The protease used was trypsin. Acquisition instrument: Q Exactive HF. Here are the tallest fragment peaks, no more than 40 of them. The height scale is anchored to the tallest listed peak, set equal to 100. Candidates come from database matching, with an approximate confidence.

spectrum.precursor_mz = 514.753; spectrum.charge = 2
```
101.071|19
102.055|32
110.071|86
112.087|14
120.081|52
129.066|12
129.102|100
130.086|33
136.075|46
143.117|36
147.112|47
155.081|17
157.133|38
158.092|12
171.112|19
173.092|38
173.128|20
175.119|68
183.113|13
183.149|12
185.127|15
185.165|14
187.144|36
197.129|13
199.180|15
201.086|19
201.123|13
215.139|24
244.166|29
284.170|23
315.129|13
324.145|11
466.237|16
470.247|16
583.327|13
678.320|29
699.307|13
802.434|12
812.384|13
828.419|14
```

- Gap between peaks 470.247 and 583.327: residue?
  The gap equals 113.080 and corresponds to leucine or isoleucine (L/I), which has a residue mass of 113.084.

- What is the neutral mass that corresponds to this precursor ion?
  1027.491 Da = 2 × (m/z − 1.00728).

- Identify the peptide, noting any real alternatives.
  AENMLWHK 99%

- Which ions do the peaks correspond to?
  147.112  y1
284.170  y2
470.247  y3
583.327  y4
828.419  y6
201.086  b2
315.129  b3
129.102  y1-H2O
130.086  y1-NH3
173.092  a2
102.055  imm E
110.071  imm H